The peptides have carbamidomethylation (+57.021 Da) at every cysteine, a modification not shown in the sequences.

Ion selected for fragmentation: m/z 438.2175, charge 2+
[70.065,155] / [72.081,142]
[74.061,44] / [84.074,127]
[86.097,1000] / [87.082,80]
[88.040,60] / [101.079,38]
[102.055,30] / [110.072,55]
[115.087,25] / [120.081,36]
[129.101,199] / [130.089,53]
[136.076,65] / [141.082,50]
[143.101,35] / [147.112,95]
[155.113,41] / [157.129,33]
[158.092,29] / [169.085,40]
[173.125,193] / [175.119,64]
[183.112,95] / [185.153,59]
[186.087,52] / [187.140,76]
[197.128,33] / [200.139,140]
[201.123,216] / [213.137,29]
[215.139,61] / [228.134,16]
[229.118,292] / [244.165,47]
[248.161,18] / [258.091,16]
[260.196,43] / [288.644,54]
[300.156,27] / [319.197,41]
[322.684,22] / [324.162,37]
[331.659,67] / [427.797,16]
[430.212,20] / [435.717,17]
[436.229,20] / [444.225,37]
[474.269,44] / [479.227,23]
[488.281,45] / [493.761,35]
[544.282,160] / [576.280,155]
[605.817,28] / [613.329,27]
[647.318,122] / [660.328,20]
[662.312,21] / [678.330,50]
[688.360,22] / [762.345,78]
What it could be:
1. LDAPCTAK 0.99
Mods: only the fixed ones | Monoisotopic mass: 874.4219 Da | Intensity explained: 54% | Bond coverage: 6 of 7 | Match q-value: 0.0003 | Measured neutral mass: 874.420 Da | Order taken from the database: T6-A7
Marked peaks:
86.097  L/I immonium
229.118  b2
201.123  a2
129.101  y1-H2O
576.280  y5
70.065  P immonium
200.139  y2-H2O
647.318  y6
147.112  y1
762.345  y7
88.040  D immonium
288.644  y5++
74.061  T immonium
319.197  y3
324.162  y6++
300.156  b3
479.227  y4
258.091  int. PC

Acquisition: Biological source: Musa AAB Group. The sample: material: fruit pulp; extract: phenol extraction, ammonium acetate precipitation, tryptic digest. For digestion, trypsin was used. The instrument in this experiment was Q Exactive.